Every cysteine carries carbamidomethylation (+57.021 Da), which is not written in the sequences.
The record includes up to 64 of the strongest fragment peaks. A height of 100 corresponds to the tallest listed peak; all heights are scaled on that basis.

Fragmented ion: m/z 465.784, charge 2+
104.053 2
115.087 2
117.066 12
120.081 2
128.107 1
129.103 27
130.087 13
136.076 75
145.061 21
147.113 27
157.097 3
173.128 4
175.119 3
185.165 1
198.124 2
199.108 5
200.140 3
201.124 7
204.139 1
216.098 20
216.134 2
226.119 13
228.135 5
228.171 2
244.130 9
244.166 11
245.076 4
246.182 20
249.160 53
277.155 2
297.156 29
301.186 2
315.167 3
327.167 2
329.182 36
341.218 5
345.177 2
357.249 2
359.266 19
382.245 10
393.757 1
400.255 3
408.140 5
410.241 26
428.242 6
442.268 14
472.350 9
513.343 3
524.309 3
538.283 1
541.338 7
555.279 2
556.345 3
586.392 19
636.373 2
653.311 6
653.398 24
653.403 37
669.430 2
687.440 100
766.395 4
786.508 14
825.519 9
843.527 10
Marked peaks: 147.113 y1, 246.182 y2, 359.266 y3, 472.350 y4, 586.392 y5, 687.440 y6, 786.508 y7, 393.757 y7^2+, 843.527 y8, 145.061 b2, 244.130 b3, 345.177 b4, 129.103 y1-H2O, 130.087 y1-NH3, 228.171 y2-H2O, 669.430 y6-H2O, 825.519 y8-H2O, 226.119 b3-H2O, 327.167 b4-H2O, 555.279 b6-NH3, 117.066 a2, 216.134 a3, 297.156 internal VTN-H2O, 315.167 internal VTN, 329.182 internal TNI, 341.218 internal NII, 442.268 internal TNII
Candidate sequences:
#1 SGVTNIIVK | high, 99%
Molecular formula: C41H75N11O13 | Monoisotopic mass: 929.5546 Da | Matched intensity: 55% | Cleavages seen: 8 of 8 | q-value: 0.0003 | From protein: Polyadenylate-binding protein (Tb09.211.2150, Q38DU2) | Observed mass: 929.553 Da | Residues the ladder does not order: none

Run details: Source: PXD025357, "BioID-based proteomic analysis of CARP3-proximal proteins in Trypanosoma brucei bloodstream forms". Sample: Trypanosoma brucei. Conditions of this sample: material: cells; time: bloodstream form. The peptides result from digestion with trypsin. Data were collected on Q Exactive. Multiply charged fragments may be listed at their singly charged m/z, since the data were charge-deconvoluted.